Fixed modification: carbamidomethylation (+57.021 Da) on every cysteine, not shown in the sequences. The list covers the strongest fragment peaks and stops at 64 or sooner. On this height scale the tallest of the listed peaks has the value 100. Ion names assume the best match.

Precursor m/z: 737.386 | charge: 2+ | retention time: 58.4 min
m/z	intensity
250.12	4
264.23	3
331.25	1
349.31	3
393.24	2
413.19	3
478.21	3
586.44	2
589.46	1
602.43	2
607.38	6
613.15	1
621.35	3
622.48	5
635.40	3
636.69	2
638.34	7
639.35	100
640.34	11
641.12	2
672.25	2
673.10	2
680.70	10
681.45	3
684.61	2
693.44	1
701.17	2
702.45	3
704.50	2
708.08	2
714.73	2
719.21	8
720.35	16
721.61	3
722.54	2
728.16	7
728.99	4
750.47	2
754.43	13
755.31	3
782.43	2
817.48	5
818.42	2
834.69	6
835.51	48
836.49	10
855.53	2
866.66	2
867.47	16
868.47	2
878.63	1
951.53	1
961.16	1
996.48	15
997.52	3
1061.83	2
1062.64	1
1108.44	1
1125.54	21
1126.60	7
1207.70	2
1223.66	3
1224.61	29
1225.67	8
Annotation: y3 at 413.19, y5 at 639.35, y6 at 754.43, y7 at 867.47, y8 at 996.48, y9 at 1125.54, y10 at 1224.61, y11++ at 680.70, b2 at 250.12, b3 at 349.31, b4 at 478.21, b5 at 607.38, b6 at 720.35, b7 at 835.51, y5-H2O at 621.35, b6-H2O at 702.45, b7-H2O at 817.48, y5 isotope at 640.34, y6 isotope at 755.31, b7 isotope at 836.49, y7 isotope at 868.47, y8 isotope at 997.52, y9 isotope at 1126.60, y10 isotope at 1225.67
Candidate: IK(+8)VEELDPENNR(+10)
Assignment confidence: 99%
Modifications: a heavy SILAC label on K2 and a heavy SILAC label on R12; Monoisotopic mass: 1472.7590 Da; Bonds covered: 8 of 11; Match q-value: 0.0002; Protein: Small ribosomal subunit protein bS1 (rpsA, Q99U14); Residues: 156-167; Species: Staphylococcus aureus; Precursor neutral mass: 1472.757 Da; Stretches of unproven order: P8-E9, N10-R12

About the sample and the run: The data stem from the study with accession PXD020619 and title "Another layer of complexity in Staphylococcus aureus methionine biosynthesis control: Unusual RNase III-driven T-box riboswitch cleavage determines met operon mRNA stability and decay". The sample originates from Staphylococcus aureus subsp. aureus str. Newman. Protease used: trypsin. Fragmentation was carried out by CID. Fragment tolerance: 0.5 m/z.